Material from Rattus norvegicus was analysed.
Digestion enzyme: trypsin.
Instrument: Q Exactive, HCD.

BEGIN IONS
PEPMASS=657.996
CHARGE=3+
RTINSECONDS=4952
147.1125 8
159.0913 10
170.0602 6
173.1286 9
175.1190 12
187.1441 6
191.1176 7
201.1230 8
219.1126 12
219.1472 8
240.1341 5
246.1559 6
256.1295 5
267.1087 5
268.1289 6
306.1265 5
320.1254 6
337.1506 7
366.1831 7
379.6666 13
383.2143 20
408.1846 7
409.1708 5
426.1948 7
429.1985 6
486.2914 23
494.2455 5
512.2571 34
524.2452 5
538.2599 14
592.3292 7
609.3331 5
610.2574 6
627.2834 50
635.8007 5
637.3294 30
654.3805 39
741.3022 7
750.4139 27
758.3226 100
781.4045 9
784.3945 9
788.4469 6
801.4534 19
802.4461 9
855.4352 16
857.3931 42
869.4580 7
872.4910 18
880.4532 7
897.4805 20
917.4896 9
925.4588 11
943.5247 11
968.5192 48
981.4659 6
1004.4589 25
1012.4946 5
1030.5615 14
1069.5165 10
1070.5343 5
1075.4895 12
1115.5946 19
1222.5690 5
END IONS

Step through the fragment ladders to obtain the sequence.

Converting the precursor at m/z 657.996 (3+) to neutral mass gives 1970.966 Da.

We read the y series from the C-terminus, starting from water plus a proton (19.018):
y1 175.1190: +156.1012 = R
y2 246.1559: +71.0369 = A
y3 383.2143: +137.0584 = H
y4 512.2571: +129.0428 = E
y5 627.2834: +115.0263 = D
y6 758.3226: +131.0392 = M
y7 857.3931: +99.0705 = V
y8 1004.4589: +147.0658 = F
y9 1075.4895: +71.0306 = A
y10 1222.5690: +147.0795 = F
Going from the last y ion to the whole peptide (MH+): 749.40 = a gap of unknown composition

The b series goes from the N-terminus, and its starting value is a proton (1.007):
b? 538.2599: +537.2526 = a gap of unknown composition
b? 637.3294: +99.0695 = V
b? 750.4139: +113.0845 = L/I
b? 897.4805: +147.0666 = F
b? 968.5192: +71.0387 = A
b? 1115.5946: +147.0754 = F

These singly charged ions give only part of the sequence: [537.2526 Da]VLFAFVMDEHAR. Leu and Ile weigh the same, so both are written L.

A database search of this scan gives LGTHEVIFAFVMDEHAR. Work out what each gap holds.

The gap of 537.2526 is LGTHE, calculated 537.255.
Total: 1970.967 Da calculated, 1970.966 Da from the precursor.

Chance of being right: 0.99
Interpreted peaks: y1 (175.1190) | y2 (246.1559) | y3 (383.2143) | y4 (512.2571) | y5 (627.2834) | y6 (758.3226) | y6++ (379.6666) | y7 (857.3931) | y7++ (429.1985) | y8 (1004.4589) | y9 (1075.4895) | y10 (1222.5690) | b5 (538.2599) | b6 (637.3294) | b7 (750.4139) | b8 (897.4805) | b9 (968.5192) | b10 (1115.5946) | y4-H2O (494.2455) | y5-NH3 (610.2574) | y6-NH3 (741.3022) | a6 (609.3331) | int(FA-CO) (191.1176) | int(FA) (219.1126) | int(HE) (267.1087) | int(FAF) (366.1831)